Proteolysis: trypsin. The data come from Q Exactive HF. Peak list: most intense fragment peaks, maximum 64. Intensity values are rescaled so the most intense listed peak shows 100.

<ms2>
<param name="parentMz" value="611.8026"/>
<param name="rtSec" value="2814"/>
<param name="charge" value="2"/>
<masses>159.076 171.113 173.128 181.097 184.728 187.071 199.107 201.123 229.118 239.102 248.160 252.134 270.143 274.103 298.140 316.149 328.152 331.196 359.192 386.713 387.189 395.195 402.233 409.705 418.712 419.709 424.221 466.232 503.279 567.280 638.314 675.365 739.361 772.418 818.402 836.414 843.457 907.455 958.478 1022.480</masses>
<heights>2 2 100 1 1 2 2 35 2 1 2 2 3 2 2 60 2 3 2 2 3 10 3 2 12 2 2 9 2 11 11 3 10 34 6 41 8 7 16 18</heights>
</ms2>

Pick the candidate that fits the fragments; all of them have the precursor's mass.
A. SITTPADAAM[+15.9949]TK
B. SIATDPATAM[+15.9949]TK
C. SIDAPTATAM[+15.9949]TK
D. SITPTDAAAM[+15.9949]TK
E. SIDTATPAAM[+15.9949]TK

The answer is C, SIDAPTATAM[+15.9949]TK. Counting the matched b and y ions gives 5 for A, 7 for B, 13 for C, 5 for D and 7 for E.

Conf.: 99%
Peak identities: 159.08 -> internal DA-CO, 171.11 -> internal PT-CO, 173.13 -> a2+, 181.10 -> internal PT-H2O, 187.07 -> internal DA, 199.11 -> internal PT, 201.12 -> b2+, 229.12 -> internal ID, 248.16 -> y2+, 252.13 -> internal APT-H2O, 270.14 -> internal APT, 298.14 -> b3-H2O+, 316.15 -> b3+, 331.20 -> y3-CH4SO+, 359.19 -> a4+, 386.71 -> y8-CH4SO++, 387.19 -> b4+, 395.20 -> y3+, 402.23 -> y4-CH4SO+, 409.71 -> y8-H2O++, 418.71 -> y8++, 466.23 -> y4+, 503.28 -> y5-CH4SO+, 567.28 -> y5+, 638.31 -> y6+, 675.37 -> y7-CH4SO+, 739.36 -> y7+, 772.42 -> y8-CH4SO+, 818.40 -> y8-H2O+, 836.41 -> y8+, 843.46 -> y9-CH4SO+, 907.46 -> y9+, 958.48 -> y10-CH4SO+, 1022.48 -> y10+